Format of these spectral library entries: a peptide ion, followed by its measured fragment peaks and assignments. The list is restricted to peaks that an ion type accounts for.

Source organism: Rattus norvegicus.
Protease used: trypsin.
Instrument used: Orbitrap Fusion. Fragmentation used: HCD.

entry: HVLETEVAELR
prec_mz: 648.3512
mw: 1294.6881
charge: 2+
mz_array: [110.071,175.120,185.165,209.140,213.160,237.135,288.203,332.209,350.217,479.265,488.284,587.356,639.343,639.850,709.359,716.401,808.426,817.440,928.486,946.485,1008.509,1042.553,1059.567,1158.638]
intensity_array: [35,5,3,56,2,54,9,8,5,3,3,5,2,3,2,4,3,12,2,19,3,2,100,23]
annotation: ["H immonium","y1","int(VL-CO)","a2","int(VL)","b2","y2","b3-H2O","b3","b4","y4","y5","p-H2O^2","p-NH3^2","b6","y6","b7","y7","y8-H2O","y8","b9","y9-NH3","y9","y10"]
Confidence: confident

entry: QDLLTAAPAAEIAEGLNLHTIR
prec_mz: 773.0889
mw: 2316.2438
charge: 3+
mz_array: [169.097,175.119,240.135,244.093,339.166,357.175,369.176,389.252,482.261,526.307,553.294,554.284,562.314,624.334,639.389,695.373,753.438,754.428,767.418,802.940,838.463,838.957,873.981,923.543,924.519,1052.586,1063.536,1123.623,1236.712,1365.739,1436.781,1604.892]
intensity_array: [10,11,10,50,10,51,22,12,10,17,21,13,11,13,10,15,21,10,20,100,28,32,15,52,52,42,10,67,27,20,12,19]
annotation: ["int(AP)","y1","int(AAP)","b2","b3-H2O","b3","int(PAAE)","y3","int(PAAEI)","y4","b5-H2O","b5-NH3","y10^2","b6-H2O","y5","b7-H2O","y6","y14^2","p-NH3^3","y15^2","y16^2","y16^2 iso1","y17^2","y8","y18^2","y9","b11-H2O","y10","y11","y12","y13","y15"]
Confidence: confident